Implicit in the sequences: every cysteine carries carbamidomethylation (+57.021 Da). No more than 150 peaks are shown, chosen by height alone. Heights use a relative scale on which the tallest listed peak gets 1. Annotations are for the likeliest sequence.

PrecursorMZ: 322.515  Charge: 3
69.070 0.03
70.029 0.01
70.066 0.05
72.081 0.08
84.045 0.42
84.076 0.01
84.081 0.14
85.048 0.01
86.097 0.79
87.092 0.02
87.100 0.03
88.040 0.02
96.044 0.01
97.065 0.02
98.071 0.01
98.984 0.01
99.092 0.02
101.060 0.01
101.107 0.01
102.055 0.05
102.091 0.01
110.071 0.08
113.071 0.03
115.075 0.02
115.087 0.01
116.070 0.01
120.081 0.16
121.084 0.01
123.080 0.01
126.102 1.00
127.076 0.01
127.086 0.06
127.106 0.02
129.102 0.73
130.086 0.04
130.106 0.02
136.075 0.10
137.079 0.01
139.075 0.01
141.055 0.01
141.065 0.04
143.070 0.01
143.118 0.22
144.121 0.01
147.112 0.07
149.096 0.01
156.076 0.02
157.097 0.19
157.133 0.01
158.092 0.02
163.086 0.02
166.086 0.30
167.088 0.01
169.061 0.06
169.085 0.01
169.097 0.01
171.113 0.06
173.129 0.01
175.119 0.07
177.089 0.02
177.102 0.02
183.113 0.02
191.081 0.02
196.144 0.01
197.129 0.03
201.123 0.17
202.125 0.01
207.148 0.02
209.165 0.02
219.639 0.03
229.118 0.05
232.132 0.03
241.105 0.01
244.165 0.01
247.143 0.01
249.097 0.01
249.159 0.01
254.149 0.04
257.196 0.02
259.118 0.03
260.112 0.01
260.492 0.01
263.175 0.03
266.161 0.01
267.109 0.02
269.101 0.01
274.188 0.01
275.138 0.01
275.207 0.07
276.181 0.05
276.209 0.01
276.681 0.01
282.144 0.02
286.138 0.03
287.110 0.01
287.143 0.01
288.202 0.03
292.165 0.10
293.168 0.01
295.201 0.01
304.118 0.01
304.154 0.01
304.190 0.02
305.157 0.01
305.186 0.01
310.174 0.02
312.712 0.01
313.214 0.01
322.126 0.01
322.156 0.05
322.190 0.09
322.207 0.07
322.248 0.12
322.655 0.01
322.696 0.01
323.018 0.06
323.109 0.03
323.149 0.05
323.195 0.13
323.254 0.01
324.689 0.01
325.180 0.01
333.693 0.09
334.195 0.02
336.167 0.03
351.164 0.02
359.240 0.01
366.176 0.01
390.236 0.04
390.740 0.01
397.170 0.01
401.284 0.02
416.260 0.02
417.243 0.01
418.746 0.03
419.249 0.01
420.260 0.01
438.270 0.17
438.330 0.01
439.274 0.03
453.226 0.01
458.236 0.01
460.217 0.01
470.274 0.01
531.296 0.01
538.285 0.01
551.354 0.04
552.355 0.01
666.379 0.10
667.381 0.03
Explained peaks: imm E-H2O = 84.045, imm K-NH3 = 84.081, imm E-H2O isotope = 85.048, imm L/I = 86.097, imm L/I isotope = 87.100, imm D = 88.040, imm K = 101.107, a1 = 102.055, y1-H2O = 129.102, y1-NH3 = 130.086, y1-H2O isotope = 130.106, imm Y = 136.075, imm Y isotope = 137.079, y1 = 147.112, b2-H2O = 169.061, y3(2+) = 219.639, y2-H2O = 257.196, y6(3+) = 260.492, y2 = 275.207, y4(2+) = 276.181, y2 isotope = 276.209, y4(2+) isotope = 276.681, b3-H2O = 282.144, internal GLD = 286.138, internal GLD isotope = 287.143, y5-H2O(2+) = 324.689, y5-NH3(2+) = 325.180, y5(2+) = 333.693, y5(2+) isotope = 334.195, y6(2+) = 390.236, y6(2+) isotope = 390.740, b4-H2O = 397.170, y7(2+) = 418.746, y7(2+) isotope = 419.249, y3-H2O = 420.260, y3 = 438.270, y3 isotope = 439.274, y4 = 551.354, y4 isotope = 552.355, y5 = 666.379, y5 isotope = 667.381
Suggested sequence: EGLDIYKK
How sure: 99%
PTMs: none | Calculated monoisotopic mass: 964.5229 Da | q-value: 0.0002 | Source protein: Phosphatidylinositol-binding clathrin assembly protein (Picalm, Q7M6Y3) | Position in protein: 232-239 | Precursor neutral mass: 964.523 Da | Stretches of unproven order: none

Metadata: Species: Mus musculus. Digest: trypsin. Mass spectrometer: Q Exactive Plus.